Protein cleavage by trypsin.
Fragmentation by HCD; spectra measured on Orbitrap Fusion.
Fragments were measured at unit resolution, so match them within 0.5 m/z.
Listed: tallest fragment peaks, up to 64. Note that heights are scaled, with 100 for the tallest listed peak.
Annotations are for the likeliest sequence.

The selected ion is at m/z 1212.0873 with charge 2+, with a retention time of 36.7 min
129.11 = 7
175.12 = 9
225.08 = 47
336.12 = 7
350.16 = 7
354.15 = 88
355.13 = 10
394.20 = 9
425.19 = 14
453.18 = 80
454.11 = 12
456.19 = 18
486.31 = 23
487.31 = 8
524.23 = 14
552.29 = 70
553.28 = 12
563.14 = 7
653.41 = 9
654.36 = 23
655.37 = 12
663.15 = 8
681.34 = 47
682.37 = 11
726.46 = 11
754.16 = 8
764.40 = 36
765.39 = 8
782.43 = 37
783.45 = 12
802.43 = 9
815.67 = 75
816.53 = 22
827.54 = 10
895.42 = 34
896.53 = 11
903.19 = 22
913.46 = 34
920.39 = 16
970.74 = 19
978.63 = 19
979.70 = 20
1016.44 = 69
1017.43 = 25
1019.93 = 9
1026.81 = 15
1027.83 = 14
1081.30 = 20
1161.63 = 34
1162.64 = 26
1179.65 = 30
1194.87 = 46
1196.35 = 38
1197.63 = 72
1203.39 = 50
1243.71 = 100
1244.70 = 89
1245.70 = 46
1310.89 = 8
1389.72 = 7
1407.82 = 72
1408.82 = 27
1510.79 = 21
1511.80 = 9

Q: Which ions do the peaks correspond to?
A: 129.11 y1-H2O, 225.08 b2, 336.12 b3-H2O, 354.15 b3, 355.13 b3 isotope, 425.19 a4, 453.18 b4, 454.11 b4 isotope, 456.19 y4, 524.23 a5, 552.29 b5, 553.28 b5 isotope, 653.41 a6 or b12-H2O++, 663.15 b6-H2O, 681.34 b6, 682.37 b6 isotope, 726.46 y7, 764.40 b7-H2O, 765.39 b7-H2O isotope, 782.43 b7, 783.45 b7 isotope, 827.54 y8, 895.42 b8-H2O, 896.53 b8-H2O isotope, 913.46 b8, 1016.44 b9, 1017.43 b9 isotope, 1197.63 y12, 1203.39 parent-H2O++, 1310.89 y13, 1389.72 y14-H2O, 1407.82 y14, 1408.82 y14 isotope, 1510.79 y15, 1511.80 y15 isotope

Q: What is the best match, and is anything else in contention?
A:
* SHEVVETMCPLPTATTGNVHTAK (confidence 0.99)

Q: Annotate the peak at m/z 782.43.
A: The ion at m/z 782.43 is b7, corresponding to the first 7 residues (SHEVVET), charge 1+.